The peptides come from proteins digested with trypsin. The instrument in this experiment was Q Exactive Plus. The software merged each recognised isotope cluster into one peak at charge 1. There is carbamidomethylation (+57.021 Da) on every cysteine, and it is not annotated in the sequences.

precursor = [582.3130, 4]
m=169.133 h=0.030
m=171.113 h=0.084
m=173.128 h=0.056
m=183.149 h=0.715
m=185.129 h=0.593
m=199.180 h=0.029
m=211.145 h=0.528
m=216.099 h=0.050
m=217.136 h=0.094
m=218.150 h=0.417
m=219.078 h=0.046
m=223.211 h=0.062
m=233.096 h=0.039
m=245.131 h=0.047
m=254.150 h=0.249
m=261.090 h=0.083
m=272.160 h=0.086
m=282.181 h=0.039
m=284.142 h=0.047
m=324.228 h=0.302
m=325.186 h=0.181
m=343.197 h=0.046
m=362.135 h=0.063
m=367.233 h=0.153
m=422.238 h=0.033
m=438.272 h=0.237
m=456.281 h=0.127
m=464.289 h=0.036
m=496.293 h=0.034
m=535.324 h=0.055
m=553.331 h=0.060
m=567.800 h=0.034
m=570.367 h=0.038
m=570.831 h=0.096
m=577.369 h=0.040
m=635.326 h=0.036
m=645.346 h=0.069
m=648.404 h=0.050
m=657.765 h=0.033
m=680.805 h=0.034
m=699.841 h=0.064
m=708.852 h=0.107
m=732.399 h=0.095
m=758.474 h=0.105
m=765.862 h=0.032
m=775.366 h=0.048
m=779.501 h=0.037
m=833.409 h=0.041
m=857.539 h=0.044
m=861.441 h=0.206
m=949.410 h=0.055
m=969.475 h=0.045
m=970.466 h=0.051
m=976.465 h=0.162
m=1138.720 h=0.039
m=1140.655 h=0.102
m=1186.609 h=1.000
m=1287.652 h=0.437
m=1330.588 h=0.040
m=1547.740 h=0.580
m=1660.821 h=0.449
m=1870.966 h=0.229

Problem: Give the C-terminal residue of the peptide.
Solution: Lysine (K).

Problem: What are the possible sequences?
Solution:
1. AIASLPIIMETPIDEKRDDAK | confident, 98%

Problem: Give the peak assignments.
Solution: 183.149 (internal LP-28), 185.129 (b2), 211.145 (internal LP), 217.136 (internal IM-28), 218.150 (y2), 233.096 (internal ME-28), 245.131 (internal IM), 254.150 (internal IAS-18), 261.090 (internal ME), 272.160 (internal IAS), 324.228 (internal LPI), 325.186 (b4-18), 343.197 (b4), 362.135 (internal MET), 438.272 (b5-18), 456.281 (b5), 535.324 (b6-18), 553.331 (b6), 635.326 (y11-18^2), 648.404 (b7-18), 699.841 (y12-18^2), 708.852 (y12^2), 732.399 (y6), 765.862 (y13-17^2), 779.501 (b8), 861.441 (y7), 976.465 (y8), 1186.609 (y10), 1287.652 (y11), 1547.740 (y13), 1660.821 (y14), 1870.966 (y16)

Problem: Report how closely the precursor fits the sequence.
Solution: m/z calculated: 582.3135. Resulting error: -0.9 ppm.

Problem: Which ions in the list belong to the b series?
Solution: b2, b4, b5, b6 and b8.

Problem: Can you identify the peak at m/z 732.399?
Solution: It is y6 at m/z 732.399: the last 6 residues (KRDDAK), charge 1+.

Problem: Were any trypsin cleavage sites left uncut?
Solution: It contains 2, located after K16 and R17.